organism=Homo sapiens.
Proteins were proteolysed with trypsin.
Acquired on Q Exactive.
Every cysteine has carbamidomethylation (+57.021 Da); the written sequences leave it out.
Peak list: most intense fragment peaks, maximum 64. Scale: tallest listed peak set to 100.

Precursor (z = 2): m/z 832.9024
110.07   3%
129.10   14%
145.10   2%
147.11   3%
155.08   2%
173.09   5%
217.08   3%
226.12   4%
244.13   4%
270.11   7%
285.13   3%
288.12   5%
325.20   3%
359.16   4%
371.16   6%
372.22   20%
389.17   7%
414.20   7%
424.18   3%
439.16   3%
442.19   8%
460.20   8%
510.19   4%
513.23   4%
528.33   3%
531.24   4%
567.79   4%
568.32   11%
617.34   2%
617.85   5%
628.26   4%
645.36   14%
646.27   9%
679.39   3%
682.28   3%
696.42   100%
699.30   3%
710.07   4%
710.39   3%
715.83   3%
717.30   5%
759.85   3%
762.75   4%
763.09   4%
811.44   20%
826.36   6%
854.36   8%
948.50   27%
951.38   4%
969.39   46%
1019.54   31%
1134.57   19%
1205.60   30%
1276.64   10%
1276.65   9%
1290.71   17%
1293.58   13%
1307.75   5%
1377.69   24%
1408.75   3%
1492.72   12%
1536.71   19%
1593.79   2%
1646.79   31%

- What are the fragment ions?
  110.07 immonium H
129.10 y1-H2O
145.10 a2
147.11 y1
155.08 b2-H2O
173.09 b2
217.08 internal TD
226.12 internal PGA
244.13 internal TAA
270.11 b3-H2O
288.12 b3
325.20 internal PAR
359.16 internal DTAA
371.16 b4-H2O
372.22 y4
389.17 b4
439.16 internal DAHD
442.19 b5-H2O
460.20 b5
513.23 b6-H2O
528.33 y5
531.24 b6
567.79 y11++
628.26 b7-H2O
646.27 b7
679.39 y7-NH3
696.42 y7
699.30 b8-H2O
717.30 b8
759.85 b16++
811.44 y8
948.50 y9
951.38 b10-H2O
969.39 b10
1019.54 y10
1134.57 y11
1205.60 y12
1276.64 y13
1293.58 b13
1377.69 y14
1492.72 y15

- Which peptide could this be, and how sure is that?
  ATDTAADAHDPARPGAK, probability 99%

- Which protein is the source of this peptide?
  Alpha-2-macroglobulin (A2M, Q7SIH1, Bos taurus), residues 947 to 963.

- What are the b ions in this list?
  b2, b3, b4, b5, b6, b7, b8, b10, b13 and b16.